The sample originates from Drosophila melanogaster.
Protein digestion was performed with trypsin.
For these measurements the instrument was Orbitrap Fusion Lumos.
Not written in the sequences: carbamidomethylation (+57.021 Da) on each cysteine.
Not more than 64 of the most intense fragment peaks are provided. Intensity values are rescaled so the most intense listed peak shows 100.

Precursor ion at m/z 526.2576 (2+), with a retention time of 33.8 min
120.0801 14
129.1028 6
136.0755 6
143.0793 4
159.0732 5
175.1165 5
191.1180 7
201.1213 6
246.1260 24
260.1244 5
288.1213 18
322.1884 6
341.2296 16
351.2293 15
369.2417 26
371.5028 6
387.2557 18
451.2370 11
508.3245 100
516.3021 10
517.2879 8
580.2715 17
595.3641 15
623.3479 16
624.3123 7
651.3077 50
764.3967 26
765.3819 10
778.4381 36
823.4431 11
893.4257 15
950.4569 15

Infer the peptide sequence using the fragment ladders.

The precursor at m/z 526.2576, charge 2+, has a neutral mass of 1050.501 Da.

With water plus a proton (19.018) as the starting point, the y ladder from the C-terminus reads:
y1 175.1165: +156.0987 = R
y2 322.1884: +147.0719 = F
y3 451.2370: +129.0486 = E
y4 580.2715: +129.0345 = E
y5 651.3077: +71.0362 = A
y6 764.3967: +113.0890 = L/I
y7 893.4257: +129.0290 = E
y8 950.4569: +57.0312 = G
End of the y ladder to MH+: 101.05 = T

The match is TGELAEEFR (calculated mass 1050.498 Da). These steps cannot tell L from I.

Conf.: confident
Assignments:
175.1165 y1 +R
322.1884 y2 +F
451.2370 y3 +E
580.2715 y4 +E
651.3077 y5 +A
764.3967 y6 +L
893.4257 y7 +E
950.4569 y8 +G
288.1213 b3 +TGE
260.1244 a3
120.0801 immonium F